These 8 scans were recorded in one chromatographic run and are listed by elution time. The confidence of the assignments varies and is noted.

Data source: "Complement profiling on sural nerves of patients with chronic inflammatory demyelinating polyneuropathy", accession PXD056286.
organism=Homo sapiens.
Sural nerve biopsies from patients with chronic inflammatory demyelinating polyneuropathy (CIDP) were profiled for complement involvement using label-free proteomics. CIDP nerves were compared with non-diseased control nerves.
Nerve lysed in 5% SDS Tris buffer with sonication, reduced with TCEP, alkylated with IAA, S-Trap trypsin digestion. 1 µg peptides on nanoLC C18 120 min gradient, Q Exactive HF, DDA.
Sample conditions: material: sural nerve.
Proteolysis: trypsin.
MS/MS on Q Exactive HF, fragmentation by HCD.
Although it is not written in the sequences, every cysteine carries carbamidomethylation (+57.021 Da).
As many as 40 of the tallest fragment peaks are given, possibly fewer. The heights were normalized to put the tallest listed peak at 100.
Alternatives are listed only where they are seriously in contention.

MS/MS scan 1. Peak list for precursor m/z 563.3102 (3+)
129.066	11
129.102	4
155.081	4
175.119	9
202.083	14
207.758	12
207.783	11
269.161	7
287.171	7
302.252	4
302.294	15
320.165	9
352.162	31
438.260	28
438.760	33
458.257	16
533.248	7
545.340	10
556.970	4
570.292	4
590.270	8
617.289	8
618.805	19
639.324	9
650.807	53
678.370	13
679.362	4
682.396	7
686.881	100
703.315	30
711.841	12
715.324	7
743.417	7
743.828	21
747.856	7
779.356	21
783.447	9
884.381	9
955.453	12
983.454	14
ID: GGSLPARHQTHGSLLR picked at isotope +1, probability 90%
Formula: C71H119N27O21
Bond coverage: 6 of 15
Precursor neutral mass: 1686.909 Da (M+1 peak)
Ions assigned:
175.119 → y1
202.083 → b3
545.340 → y5
556.970 → prec-H2O³⁺
678.370 → y12-NH3²⁺
682.396 → y6
686.881 → y12²⁺
743.417 → y13²⁺
783.447 → y7

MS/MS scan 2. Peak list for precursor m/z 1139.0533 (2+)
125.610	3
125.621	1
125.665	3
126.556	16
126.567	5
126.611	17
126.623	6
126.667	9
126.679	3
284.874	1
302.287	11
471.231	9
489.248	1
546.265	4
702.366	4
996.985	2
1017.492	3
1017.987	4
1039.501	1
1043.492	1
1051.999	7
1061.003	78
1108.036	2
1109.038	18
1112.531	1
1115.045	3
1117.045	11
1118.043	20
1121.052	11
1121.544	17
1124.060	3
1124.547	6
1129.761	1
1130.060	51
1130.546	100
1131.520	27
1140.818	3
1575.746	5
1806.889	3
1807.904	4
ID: GARGEP(ox)GPTGLP(ox)GPP(ox)GERGGP(ox)GSR, probability 25% / something unlisted, probability 75%
Precursor neutral mass: 2276.092 Da
Ions assigned:
471.231 → b5
489.248 → y5
546.265 → y6
702.366 → y7
996.985 → y21²⁺
1043.492 → b23-NH3²⁺
1051.999 → b23²⁺
1130.060 → prec-H2O²⁺
1130.546 → prec-NH3²⁺
1575.746 → b17
1806.889 → y19
1807.904 → y19 13C

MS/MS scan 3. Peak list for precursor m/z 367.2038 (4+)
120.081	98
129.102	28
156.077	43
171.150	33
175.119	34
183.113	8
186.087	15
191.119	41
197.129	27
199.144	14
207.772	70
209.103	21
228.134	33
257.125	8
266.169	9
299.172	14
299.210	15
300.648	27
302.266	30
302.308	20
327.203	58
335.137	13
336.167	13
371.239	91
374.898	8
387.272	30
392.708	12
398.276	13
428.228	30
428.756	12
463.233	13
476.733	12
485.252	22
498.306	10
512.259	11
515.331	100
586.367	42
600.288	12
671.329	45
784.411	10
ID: VVAGVANALAHKYH(ox), probability 45% / something unlisted, probability 55%
Precursor neutral mass: 1464.786 Da
Ions assigned:
171.150 → a2
199.144 → b2
228.134 → internal VAG
257.125 → internal ANA
299.172 → internal NAL
299.210 → a4
300.648 → y4²⁺
327.203 → b4
335.137 → y2
336.167 → y5²⁺
392.708 → y6²⁺
428.228 → y7²⁺
463.233 → y3
476.733 → y8-NH3²⁺
485.252 → y8²⁺
512.259 → y9-NH3²⁺
600.288 → y4
671.329 → y5
784.411 → y6

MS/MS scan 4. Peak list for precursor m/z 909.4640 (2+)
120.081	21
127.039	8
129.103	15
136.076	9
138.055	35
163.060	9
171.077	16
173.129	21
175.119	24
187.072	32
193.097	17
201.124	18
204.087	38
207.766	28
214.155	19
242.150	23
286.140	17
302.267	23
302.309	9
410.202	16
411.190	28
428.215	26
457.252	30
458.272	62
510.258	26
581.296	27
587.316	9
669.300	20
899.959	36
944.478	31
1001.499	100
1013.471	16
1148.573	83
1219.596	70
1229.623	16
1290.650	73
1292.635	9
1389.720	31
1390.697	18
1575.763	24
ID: QLGEVAAFGGSNVEPSVR picked at isotope +1, probability 99%
Formula: C78H125N23O27
Bond coverage: 10 of 17
Precursor neutral mass: 1816.913 Da (M+1 peak)
Ions assigned:
120.081 → imm F
175.119 → y1
187.072 → internal GE
214.155 → a2
242.150 → b2
286.140 → internal GEV
410.202 → b4-H2O
411.190 → b4-NH3
428.215 → b4
458.272 → y4
510.258 → b5-NH3
581.296 → b6-NH3
587.316 → y5
899.959 → prec-H2O²⁺
944.478 → y9
1001.499 → y10
1148.573 → y11
1219.596 → y12
1290.650 → y13
1389.720 → y14
1575.763 → y16

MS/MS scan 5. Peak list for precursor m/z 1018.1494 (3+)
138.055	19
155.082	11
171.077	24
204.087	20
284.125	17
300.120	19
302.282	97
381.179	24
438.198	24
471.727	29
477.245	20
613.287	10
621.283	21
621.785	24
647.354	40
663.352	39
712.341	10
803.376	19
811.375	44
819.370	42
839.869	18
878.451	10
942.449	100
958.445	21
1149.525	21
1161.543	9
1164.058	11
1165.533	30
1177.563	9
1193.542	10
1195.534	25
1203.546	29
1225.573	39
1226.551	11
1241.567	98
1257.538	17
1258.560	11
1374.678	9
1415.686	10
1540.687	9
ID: GLPGPPGAP(ox)GPQGFQGPPGEP(ox)GEP(ox)GASGPMGPR, probability 20% / GLPGPPGAP(ox)GPQGFQGPPGEP(ox)GEPGASGPM(ox)GPR, probability 5% / something unlisted, probability 75%
Too few site-determining ions to place the modification firmly.
Precursor neutral mass: 3051.426 Da
Ions assigned (best match):
284.125 → internal PGE
300.120 → internal GEP(ox)
381.179 → internal PPGE
471.727 → y10²⁺
477.245 → internal PGPPGA
621.283 → y13²⁺
621.785 → y13²⁺ 13C
647.354 → b8
811.375 → y17²⁺
839.869 → y18²⁺
942.449 → y10
1203.546 → y25²⁺
1241.567 → y13
1258.560 → y27-H2O²⁺
1374.678 → b15

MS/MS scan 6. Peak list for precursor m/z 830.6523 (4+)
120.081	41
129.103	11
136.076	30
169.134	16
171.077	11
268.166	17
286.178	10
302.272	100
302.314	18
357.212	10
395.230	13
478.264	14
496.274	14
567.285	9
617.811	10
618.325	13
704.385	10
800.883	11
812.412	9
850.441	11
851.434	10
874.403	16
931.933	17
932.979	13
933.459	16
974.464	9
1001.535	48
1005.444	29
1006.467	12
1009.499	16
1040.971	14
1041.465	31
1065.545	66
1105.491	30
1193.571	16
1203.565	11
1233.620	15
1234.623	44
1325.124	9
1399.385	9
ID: VSVVANTPSGPVEAFDFDEYQPEM(ox)LEKFR picked at isotope +2, probability 70% / VSVVANTPSGPVEAFDFDEYQP(ox)EMLEKFR picked at isotope +2, probability 15% / something unlisted, probability 15%
Too few site-determining ions to place the modification firmly.
Precursor neutral mass: 3318.580 Da (M+2 peak)
Ions assigned (best match):
120.081 → imm F
136.076 → imm Y
268.166 → b3-H2O
286.178 → b3
357.212 → internal SVVA
800.883 → y12²⁺
874.403 → y13²⁺
931.933 → y14²⁺
1005.444 → y15²⁺
1040.971 → y16²⁺
1041.465 → y16²⁺ 13C
1065.545 → y8
1105.491 → y17²⁺
1203.565 → y19²⁺

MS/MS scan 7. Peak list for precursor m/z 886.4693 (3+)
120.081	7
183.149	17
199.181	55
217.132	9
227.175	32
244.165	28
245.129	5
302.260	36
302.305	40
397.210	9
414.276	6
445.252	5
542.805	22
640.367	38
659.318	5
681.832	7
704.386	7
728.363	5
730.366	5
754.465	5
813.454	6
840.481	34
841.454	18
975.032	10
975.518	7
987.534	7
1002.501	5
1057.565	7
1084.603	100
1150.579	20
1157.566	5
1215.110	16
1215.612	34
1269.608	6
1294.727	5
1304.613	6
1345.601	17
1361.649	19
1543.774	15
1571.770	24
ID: LLEGEECRIGFGPIPFSLPEGLPK picked at isotope +2, probability 99%
Formula: C122H191N29O35S
Bond coverage: 12 of 23
Precursor neutral mass: 2656.386 Da (M+2 peak)
Ions assigned:
120.081 → imm F
199.181 → a2
217.132 → internal PF-CO
227.175 → b2
244.165 → y2
245.129 → internal PF
397.210 → internal LPEG
414.276 → y4
542.805 → y10²⁺
640.367 → y6
840.481 → y8
987.534 → y9
1057.565 → y19²⁺
1084.603 → y10
1150.579 → y21²⁺
1157.566 → b10
1215.110 → y22²⁺
1215.612 → y22²⁺ 13C
1294.727 → y12
1304.613 → b11
1361.649 → b12
1571.770 → b14

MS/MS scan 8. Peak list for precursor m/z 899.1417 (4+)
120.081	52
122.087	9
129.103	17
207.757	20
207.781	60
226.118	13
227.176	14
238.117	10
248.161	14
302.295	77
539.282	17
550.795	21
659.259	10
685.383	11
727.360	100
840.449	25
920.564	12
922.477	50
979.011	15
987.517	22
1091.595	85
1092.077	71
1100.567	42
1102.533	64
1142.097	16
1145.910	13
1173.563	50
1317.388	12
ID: DNCCILDERFGSYCPTTCGIADFLSTYQTK picked at isotope +1, probability 45% / DN(deam)CCILDERFGSYCPTTCGIADFLSTYQTK, probability 15% / something unlisted, probability 40%
A deamidated peptide is hard to tell from a heavier isotope of the unmodified one.
Precursor neutral mass: 3592.538 Da (M+1 peak)
Ions assigned (best match):
120.081 → imm F
129.103 → y1-H2O
248.161 → y2
539.282 → y4
727.360 → y6
840.449 → y7
987.517 → y8
1102.533 → y9
1173.563 → y10